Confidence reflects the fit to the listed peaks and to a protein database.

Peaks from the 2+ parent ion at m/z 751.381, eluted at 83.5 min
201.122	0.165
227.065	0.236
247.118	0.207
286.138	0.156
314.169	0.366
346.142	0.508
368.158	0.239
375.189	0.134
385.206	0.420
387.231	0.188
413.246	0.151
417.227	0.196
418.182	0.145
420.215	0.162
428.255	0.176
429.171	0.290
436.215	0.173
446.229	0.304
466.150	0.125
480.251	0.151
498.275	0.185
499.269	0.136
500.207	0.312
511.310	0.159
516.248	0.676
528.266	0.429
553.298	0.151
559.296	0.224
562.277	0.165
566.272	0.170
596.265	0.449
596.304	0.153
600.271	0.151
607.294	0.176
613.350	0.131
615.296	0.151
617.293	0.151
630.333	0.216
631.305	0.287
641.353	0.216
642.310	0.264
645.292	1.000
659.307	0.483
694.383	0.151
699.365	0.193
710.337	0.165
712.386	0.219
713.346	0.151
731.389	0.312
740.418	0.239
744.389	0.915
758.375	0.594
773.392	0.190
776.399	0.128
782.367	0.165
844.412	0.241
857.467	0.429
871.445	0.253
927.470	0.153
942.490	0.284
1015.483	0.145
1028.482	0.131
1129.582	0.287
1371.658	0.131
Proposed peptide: VMDVAELIANAQDL
Assignment confidence: 99%
Formula: C64H108N16O23S
Backbone bonds with an ion: 8 of 13
Neutral mass: 1500.747 Da
Explained peaks: 375.189 y3 +QDL | 446.229 y4 +A | 631.305 y6 +AN | 744.389 y7 +I | 857.467 y8 +L | 346.142 b3 +VMD | 516.248 b5 +VA | 645.292 b6 +E | 758.375 b7 +L | 871.445 b8 +I | 942.490 b9 +A | 617.293 a6 | 286.138 internal DVA | 314.169 internal AEL | 429.171 internal NAQD

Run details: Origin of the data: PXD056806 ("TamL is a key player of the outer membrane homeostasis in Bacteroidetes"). Derived from Flavobacterium johnsoniae. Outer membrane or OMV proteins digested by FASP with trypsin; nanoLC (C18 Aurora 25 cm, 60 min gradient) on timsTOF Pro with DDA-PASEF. Sample conditions: medium: CYE medium. Peptides were produced with trypsin as the protease. The instrument in this experiment was timsTOF Pro.